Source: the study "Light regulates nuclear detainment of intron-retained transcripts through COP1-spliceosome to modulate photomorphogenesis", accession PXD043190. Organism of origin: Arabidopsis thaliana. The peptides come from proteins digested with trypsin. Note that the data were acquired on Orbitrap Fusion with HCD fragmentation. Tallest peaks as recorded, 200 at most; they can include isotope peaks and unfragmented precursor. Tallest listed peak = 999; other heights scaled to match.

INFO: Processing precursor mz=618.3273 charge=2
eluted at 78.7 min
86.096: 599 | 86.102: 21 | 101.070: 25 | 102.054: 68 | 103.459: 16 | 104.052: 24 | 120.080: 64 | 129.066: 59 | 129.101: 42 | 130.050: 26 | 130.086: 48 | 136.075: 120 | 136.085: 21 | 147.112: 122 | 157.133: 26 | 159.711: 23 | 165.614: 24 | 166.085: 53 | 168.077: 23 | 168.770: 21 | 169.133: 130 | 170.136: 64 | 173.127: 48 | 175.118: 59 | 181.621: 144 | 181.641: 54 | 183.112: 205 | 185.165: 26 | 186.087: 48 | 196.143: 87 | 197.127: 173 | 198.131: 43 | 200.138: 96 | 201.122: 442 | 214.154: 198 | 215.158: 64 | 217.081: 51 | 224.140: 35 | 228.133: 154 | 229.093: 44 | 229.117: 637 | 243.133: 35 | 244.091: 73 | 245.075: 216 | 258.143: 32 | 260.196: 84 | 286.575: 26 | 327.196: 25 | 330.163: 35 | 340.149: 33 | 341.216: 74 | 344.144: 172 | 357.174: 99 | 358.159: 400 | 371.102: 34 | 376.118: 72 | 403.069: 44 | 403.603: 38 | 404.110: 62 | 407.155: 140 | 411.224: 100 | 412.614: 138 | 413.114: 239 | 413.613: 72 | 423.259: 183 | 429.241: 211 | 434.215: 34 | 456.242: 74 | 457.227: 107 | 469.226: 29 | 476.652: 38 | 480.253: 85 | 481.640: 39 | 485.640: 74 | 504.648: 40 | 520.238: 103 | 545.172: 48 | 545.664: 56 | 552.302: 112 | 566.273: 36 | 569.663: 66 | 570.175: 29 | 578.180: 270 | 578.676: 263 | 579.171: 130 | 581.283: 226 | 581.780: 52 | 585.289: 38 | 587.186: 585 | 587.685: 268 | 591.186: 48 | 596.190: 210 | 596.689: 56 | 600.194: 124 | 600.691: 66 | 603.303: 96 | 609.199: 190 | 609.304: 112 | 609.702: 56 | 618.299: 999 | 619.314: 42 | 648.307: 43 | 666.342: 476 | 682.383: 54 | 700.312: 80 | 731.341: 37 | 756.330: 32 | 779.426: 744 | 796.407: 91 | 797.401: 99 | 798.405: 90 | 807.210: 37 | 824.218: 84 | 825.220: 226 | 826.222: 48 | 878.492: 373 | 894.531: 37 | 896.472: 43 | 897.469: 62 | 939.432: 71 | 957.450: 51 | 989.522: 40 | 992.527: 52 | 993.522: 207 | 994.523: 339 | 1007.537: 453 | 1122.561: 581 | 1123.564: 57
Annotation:
* 86.096 = imm(L/I)
* 102.054 = imm(E)
* 129.101 = y1-H2O
* 130.086 = y1-NH3
* 136.075 = imm(Y)
* 147.112 = y1
* 200.138 = int(IN-CO)
* 201.122 = a2
* 217.081 = int(DE-CO)
* 228.133 = int(IN)
* 229.117 = b2
* 244.091 = int(NE)
* 245.075 = int(DE)
* 260.196 = y2
* 330.163 = a3
* 340.149 = b3-H2O
* 344.144 = int(DEV)
* 357.174 = int(INE)
* 358.159 = b3
* 407.155 = int(NEY)
* 423.259 = y3
* 456.242 = int(EVIN)
* 457.227 = b4
* 520.238 = int(INEY)
* 552.302 = y4
* 666.342 = y5
* 779.426 = y6
* 878.492 = y7
* 989.522 = y8-H2O
* 1007.537 = y8
* 1122.561 = y9
* 1123.564 = y9 13C
Peptide: IDEVINEYLK
Reliability: 99%
Cleavages seen: 9 of 9 | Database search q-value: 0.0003 | Observed mass: 1234.640 Da